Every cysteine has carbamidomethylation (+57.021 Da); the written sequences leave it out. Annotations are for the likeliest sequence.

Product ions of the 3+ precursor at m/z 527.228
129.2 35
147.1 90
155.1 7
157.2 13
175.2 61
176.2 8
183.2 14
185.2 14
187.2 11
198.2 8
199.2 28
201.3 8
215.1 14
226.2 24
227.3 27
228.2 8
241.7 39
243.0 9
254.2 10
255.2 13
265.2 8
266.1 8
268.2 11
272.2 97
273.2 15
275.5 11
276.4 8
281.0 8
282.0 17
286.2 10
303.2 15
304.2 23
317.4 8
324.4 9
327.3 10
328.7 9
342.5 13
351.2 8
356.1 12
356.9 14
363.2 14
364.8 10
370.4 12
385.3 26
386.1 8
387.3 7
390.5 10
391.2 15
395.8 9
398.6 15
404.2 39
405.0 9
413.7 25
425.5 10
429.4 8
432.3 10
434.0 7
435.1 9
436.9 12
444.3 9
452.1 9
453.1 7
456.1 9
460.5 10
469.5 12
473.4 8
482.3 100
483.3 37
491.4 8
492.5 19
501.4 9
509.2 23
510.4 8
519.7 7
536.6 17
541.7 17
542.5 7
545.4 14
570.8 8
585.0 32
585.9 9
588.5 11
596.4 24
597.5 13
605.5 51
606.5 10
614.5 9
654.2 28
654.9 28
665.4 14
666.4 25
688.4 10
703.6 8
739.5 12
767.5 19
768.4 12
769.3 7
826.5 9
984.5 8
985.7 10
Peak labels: 482.3: y(4)+, 272.2: y(2)+ or b(3)+, 147.1: a(2)+, 175.2: y(1)+, 241.7: y(4)++, 483.3: y(4)+ isotope, 654.9: y(10)++ or b(11)++, 385.3: y(3)+, 596.4: y(5)+, 665.4: y(6)-H3PO4+, 157.2: y(1)-H2O+ or b(2)-H2O+, 255.2: y(2)-NH3+, 254.2: b(3)-H2O+ or y(2)-H2O+, 386.1: y(3)+ isotope, 473.4: y(8)-H3PO4++
Ranking:
1) SSPQHS[Phospho]LS[Phospho]NPLPR (90%)
2) SS[Phospho]PQHS[Phospho]LSNPLPR (5%)
The fragments leave the site open.
Modified residues: phosphorylation on S6 and phosphorylation on S8; Elemental formula: C60H100N20O26P2; Calculated monoisotopic mass: 1578.6593 Da; Intensity explained: 33%; Cleavages seen: 4 of 12; Organism: Homo sapiens

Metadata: In terms of species, the sample is from Homo sapiens. SFB-tagged bait transfected into HEK293T; streptavidin then S-protein tandem affinity purification; short in-gel trypsin digestion; C18 nanoLC (Xselect CSH, 100 min) on Orbitrap Fusion, top-10 DDA with HCD, ion-trap MS2. Sample details: strain: HEK293T; material: cell lysate, soluble fraction; genotype: overexpression of SFB-tagged TLK2 wild type; treatment: bait SFB-TLK2; time: 24 hours after transfection; medium: DMEM with 10% fetal bovine serum; extract: tandem affinity purification (streptavidin, S-protein). Mass spectrometer: Orbitrap Fusion. MS2 resolution: low (0.5 m/z tolerance).